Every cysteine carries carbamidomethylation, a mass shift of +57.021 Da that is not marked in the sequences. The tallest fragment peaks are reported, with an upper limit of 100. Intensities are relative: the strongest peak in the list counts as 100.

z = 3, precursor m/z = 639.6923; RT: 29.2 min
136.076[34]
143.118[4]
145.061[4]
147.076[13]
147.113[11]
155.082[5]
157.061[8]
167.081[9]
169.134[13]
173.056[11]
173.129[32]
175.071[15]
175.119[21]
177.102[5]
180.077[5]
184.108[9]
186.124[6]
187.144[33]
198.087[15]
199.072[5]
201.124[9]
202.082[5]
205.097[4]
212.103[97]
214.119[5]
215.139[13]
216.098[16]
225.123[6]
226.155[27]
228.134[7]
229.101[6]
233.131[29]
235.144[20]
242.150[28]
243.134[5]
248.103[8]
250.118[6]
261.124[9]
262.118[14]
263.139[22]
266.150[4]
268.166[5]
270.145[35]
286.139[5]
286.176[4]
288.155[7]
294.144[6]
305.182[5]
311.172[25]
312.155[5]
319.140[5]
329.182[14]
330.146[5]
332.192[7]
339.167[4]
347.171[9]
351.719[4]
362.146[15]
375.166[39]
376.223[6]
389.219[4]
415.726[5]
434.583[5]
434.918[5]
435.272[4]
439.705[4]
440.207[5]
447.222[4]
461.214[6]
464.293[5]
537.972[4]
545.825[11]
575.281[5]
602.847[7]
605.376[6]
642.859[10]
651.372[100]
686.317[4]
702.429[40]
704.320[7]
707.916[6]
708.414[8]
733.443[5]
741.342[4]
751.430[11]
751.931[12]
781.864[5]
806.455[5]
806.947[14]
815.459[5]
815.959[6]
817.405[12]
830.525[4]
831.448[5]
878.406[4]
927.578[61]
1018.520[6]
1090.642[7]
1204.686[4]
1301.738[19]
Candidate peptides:
1. SSIQSIPNYPKPGILFR | 0.99
Modified residues: none
Explained intensity: 46%
Cleavages seen: 13 of 16
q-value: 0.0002
Protein match: Adenine phosphoribosyltransferase (apt, A0A191W2S3)
Protein's organism: Vibrio anguillarum
Observed mass: 1916.055 Da
Order taken from the database: G13-I14, L15-F16
Matched peaks: [(175.119, "y1+"), (435.272, "y3+"), (605.376, "y5+"), (702.429, "y6+"), (351.719, "y6++"), (830.525, "y7+"), (927.578, "y8+"), (464.293, "y8++"), (1090.642, "y9+"), (545.825, "y9++"), (1204.686, "y10+"), (602.847, "y10++"), (1301.738, "y11+"), (651.372, "y11++"), (707.916, "y12++"), (751.430, "y13++"), (815.459, "y14++"), (175.071, "b2+"), (288.155, "b3+"), (642.859, "y11-NH3++"), (806.455, "y14-H2O++"), (806.947, "y14-NH3++"), (157.061, "b2-H2O+"), (270.145, "b3-H2O+"), (147.076, "a2+"), (268.166, "PGI internal"), (311.172, "SIQ-H2O internal"), (329.182, "SIQ internal"), (375.166, "PNY internal"), (389.219, "YPK internal"), (136.076, "imm Y"), (708.414, "y12++ 13C"), (751.931, "y13++ 13C"), (815.959, "y14++ 13C")]

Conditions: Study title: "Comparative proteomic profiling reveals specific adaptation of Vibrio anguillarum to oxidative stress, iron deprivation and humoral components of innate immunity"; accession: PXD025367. Sample: Vibrio anguillarum. Cleavage enzyme: trypsin. Mass spectrometer Q Exactive, fragmentation HCD.